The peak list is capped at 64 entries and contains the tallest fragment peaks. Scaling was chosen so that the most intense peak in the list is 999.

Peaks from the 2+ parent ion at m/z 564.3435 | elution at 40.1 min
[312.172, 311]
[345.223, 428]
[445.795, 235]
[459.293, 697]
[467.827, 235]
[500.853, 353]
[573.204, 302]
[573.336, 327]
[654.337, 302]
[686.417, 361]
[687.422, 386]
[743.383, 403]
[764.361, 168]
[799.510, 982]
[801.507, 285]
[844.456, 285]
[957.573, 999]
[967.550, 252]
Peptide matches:
1. AVSAIILDGIR (99%)
Mods: none; Formula: C50H90N14O15; Calculated monoisotopic mass: 1126.6710 Da; Precursor mass error: +1.3 ppm; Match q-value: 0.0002; Protein match: Transcriptional regulator, TetR family (BruAb1_0306, Q57F77); Residues: 209-219; Measured neutral mass: 1126.672 Da
Fragment annotation:
[312.172, 311] = unassigned
[345.223, 428] = y3
[445.795, 235] = unassigned
[459.293, 697] = unassigned
[467.827, 235] = unassigned
[500.853, 353] = unassigned
[573.204, 302] = unassigned
[573.336, 327] = y5
[654.337, 302] = unassigned
[686.417, 361] = y6
[687.422, 386] = unassigned
[743.383, 403] = unassigned
[764.361, 168] = unassigned
[799.510, 982] = y7
[801.507, 285] = unassigned
[844.456, 285] = unassigned
[957.573, 999] = y9
[967.550, 252] = unassigned

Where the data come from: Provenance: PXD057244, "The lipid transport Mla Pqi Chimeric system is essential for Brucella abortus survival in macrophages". Derived from Brucella abortus. Sample conditions: material: cell lysate; extract: Strep-tag affinity pull-down of MpcA (MagStrep XT beads). The protease here was trypsin. Tandem mass spectra were obtained on timsTOF Pro.